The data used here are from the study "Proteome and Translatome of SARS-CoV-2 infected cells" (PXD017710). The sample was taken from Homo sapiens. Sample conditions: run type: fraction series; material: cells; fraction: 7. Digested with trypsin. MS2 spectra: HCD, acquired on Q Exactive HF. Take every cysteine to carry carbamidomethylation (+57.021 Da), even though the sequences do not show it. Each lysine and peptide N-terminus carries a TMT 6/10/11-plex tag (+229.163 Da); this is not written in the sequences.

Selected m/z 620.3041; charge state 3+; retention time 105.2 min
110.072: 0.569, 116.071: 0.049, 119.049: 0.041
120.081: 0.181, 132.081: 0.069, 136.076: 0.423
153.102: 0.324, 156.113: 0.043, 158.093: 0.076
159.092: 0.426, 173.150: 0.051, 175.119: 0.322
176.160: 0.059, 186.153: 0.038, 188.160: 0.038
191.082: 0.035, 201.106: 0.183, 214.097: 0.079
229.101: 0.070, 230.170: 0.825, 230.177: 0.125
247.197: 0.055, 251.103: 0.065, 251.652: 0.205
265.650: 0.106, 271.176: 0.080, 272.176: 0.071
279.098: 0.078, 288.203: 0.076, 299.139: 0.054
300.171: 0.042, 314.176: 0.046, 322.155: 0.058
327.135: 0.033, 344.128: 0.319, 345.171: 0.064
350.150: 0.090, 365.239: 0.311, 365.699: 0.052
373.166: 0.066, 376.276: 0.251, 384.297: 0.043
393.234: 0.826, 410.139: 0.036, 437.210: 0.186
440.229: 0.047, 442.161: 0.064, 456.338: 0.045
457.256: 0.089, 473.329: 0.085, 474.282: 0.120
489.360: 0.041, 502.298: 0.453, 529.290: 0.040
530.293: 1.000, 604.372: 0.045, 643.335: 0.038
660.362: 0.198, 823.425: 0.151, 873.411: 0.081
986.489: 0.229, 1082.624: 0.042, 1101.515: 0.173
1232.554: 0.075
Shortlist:
1) YHPMDYYWWLR (secure)
Calculated monoisotopic mass: 1857.8864 Da | Matched intensity: 80% | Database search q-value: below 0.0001
Peak labels: immonium H = 110.07 | immonium Y = 136.08 | y1-17 = 158.09 | immonium W = 159.09 | y1 = 175.12 | int(PM-28) = 201.11 | int(PM) = 229.10 | intact tag = 230.17 | int(DY-28) = 251.10 | b2^2 = 265.65 | y2-17 = 271.18 | int(WL-28) = 272.18 | int(DY) = 279.10 | y2 = 288.20 | int(YY-28) = 299.14 | int(WL) = 300.17 | b3^2 = 314.18 | int(YW-28) = 322.16 | int(YY) = 327.14 | int(PMD) = 344.13 | int(WW-28) = 345.17 | int(YW) = 350.15 | a1 = 365.24 | int(WW) = 373.17 | b1 = 393.23 | int(MDY) = 410.14 | b5^2 = 437.21 | int(DYY) = 442.16 | y3-17 = 457.26 | y3 = 474.28 | a2 = 502.30 | b2 = 530.29 | y4-17 = 643.34 | y4 = 660.36 | y5 = 823.43 | b5 = 873.41 | y6 = 986.49 | y7 = 1101.52 | y8 = 1232.55